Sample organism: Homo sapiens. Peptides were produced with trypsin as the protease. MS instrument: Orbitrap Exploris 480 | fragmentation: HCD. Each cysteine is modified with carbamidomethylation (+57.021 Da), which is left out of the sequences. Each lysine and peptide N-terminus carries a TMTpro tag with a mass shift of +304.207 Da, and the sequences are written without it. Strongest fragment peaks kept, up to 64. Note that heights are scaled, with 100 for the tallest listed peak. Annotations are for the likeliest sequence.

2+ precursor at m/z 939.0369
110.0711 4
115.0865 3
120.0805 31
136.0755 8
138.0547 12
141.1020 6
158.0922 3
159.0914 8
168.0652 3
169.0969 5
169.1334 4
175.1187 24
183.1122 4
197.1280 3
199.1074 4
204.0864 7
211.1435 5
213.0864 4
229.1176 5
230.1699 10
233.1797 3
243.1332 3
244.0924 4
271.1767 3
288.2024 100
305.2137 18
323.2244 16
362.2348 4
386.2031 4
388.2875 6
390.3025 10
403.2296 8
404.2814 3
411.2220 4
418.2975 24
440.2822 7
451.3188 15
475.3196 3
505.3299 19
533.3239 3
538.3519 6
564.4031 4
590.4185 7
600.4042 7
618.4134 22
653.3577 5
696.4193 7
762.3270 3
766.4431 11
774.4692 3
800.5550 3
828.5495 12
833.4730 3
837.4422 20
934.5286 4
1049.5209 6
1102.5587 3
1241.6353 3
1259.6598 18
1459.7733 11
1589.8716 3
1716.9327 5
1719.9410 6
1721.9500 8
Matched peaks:
175.1187: y1
288.2024: y2
403.2296: y3
837.4422: y7
1049.5209: y9
1259.6598: y11
1459.7733: y13
418.2975: b1
505.3299: b2
618.4134: b3
828.5495: b5
1589.8716: b12
158.0922: y1-NH3
271.1767: y2-NH3
386.2031: y3-NH3
600.4042: b3-H2O
390.3025: a1
590.4185: a3
800.5550: a5
211.1435: int(LP)
213.0864: int(PN(deam))
229.1176: int(LN(deam))
120.0805: imm. F
305.2137: cleaved tag
Possible identities:
1. ISLPLPN(deam)FSSLN(deam)LR | 0.98
PTMs: deamidation on N7 and deamidation on N12; Elemental formula: C80[13C]7H142N18[15N]2O25; Calculated mass: 1876.0631 Da; Share of listed intensity explained: 62%; Cleavages seen: 8 of 13; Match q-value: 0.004; Species: Homo sapiens; Measured neutral mass: 1876.059 Da